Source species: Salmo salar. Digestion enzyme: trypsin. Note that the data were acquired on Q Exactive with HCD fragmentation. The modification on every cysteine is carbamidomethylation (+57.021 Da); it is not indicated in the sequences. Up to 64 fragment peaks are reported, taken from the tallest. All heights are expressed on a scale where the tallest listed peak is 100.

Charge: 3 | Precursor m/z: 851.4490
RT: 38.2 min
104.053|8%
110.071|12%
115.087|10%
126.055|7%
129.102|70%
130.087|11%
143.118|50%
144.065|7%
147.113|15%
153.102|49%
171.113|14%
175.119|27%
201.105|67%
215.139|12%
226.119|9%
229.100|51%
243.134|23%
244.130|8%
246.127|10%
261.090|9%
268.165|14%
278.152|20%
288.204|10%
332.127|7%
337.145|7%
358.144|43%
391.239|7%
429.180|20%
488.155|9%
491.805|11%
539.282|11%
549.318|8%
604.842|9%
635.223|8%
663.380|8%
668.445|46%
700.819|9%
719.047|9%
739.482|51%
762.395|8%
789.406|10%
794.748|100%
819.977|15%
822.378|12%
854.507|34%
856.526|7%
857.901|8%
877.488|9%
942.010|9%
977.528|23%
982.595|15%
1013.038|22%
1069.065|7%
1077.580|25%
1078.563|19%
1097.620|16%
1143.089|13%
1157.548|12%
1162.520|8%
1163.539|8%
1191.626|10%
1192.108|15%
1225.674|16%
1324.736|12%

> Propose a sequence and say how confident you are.
GLPMEAAEDKSVVQDKDAPLAVLR
ID confidence: secure, 99%
Lower-ranked matches: -

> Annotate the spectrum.
immonium M	104.053
a2	143.118
b2-H2O	153.102
b2	171.113
y1	175.119
internal PM-CO	201.105
internal PM	229.100
internal DK	244.130
internal ME	261.090
b3	268.165
y2	288.204
internal MEA	332.127
internal PME	358.144
internal PMEA	429.180
y9++	491.805
y10++	549.318
y11-NH3++	604.842
y6	668.445
y7	739.482
y21+++	762.395
y22+++	794.748
y15++	819.977
y8	854.507
y16++	877.488
y17++	942.010
y18++	977.528
y9	982.595
y19++	1013.038
y20-NH3++	1069.065
y20++	1077.580
y10	1097.620
y21++	1143.089
y22++	1191.626
y11	1225.674
y12	1324.736